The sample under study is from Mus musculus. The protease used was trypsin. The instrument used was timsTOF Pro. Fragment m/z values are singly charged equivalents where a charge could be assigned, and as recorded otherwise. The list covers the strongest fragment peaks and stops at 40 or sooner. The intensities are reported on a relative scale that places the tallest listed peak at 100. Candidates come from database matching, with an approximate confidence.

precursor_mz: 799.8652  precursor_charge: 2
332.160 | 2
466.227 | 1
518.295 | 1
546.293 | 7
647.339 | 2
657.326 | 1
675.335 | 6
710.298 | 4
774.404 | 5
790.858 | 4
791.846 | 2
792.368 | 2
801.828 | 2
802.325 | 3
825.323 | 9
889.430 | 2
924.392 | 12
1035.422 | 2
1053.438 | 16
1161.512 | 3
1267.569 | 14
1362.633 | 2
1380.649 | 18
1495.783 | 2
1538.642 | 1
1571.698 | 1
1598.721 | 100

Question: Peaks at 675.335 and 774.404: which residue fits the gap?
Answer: Observed 99.069, residue mass 99.068, matched to valine (V).

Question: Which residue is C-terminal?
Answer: The residue is lysine (K).

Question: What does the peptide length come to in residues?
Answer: 13 residues in total.

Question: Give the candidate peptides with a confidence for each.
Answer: SMIK(hib)EVDEDFDGK
Conf.: good, 90%

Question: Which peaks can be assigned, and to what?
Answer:
| m/z | ion |
|---|---|
| 466.227 | y(4) |
| 710.298 | y(6) |
| 825.323 | y(7) |
| 924.392 | y(8) |
| 1053.438 | y(9) |
| 1267.569 | y(10) |
| 1380.649 | y(11) |
| 332.160 | b(3) |
| 546.293 | b(4) |
| 675.335 | b(5) |
| 774.404 | b(6) |
| 889.430 | b(7) |
| 1035.422 | y(9)-H2O |
| 1362.633 | y(11)-H2O |
| 657.326 | b(5)-H2O |
| 518.295 | a(4) |
| 647.339 | a(5) |
| 790.858 | prec-H2O++ |
| 1598.721 | prec |